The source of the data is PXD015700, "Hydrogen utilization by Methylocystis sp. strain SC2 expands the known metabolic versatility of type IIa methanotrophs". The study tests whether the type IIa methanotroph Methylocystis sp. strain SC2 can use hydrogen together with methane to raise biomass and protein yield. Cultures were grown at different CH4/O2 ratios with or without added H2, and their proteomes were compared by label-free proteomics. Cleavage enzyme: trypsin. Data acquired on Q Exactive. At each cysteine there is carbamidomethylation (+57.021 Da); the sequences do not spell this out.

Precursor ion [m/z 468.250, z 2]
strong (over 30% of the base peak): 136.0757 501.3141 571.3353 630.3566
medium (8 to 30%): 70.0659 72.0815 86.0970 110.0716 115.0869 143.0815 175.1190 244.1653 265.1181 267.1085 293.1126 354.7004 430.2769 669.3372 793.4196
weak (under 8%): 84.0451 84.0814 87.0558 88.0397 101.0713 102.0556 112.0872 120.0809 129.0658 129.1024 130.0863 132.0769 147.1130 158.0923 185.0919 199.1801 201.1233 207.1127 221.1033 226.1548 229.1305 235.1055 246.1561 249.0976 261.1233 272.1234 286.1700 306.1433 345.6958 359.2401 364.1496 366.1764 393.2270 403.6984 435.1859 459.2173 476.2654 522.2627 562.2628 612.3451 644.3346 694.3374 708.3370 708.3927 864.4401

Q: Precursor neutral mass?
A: Applying (m/z − 1.00728) × 2 yields 934.485 Da.

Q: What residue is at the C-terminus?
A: That is arginine (R).

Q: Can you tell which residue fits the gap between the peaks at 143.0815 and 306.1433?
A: The two peaks differ by 163.0618; this matches tyrosine (Y), residue mass 163.0633.

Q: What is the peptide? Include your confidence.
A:
1) AAYEAALAR [almost certain]

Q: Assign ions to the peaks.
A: 84.0451 [imm E-H2O], 86.0970 [imm L/I], 102.0556 [imm E], 112.0872 [imm R-NH3], 115.0869 [a2], 136.0757 [imm Y], 143.0815 [b2], 158.0923 [y1-NH3], 175.1190 [y1], 207.1127 [int. AY-CO], 229.1305 [y2-NH3], 235.1055 [int. AY], 246.1561 [y2], 265.1181 [int. YE-CO], 272.1234 [int. EAA], 293.1126 [int. YE], 306.1433 [b3], 359.2401 [y3], 364.1496 [int. AYE], 430.2769 [y4], 435.1859 [b4], 501.3141 [y5], 612.3451 [y6-H2O], 630.3566 [y6], 793.4196 [y7]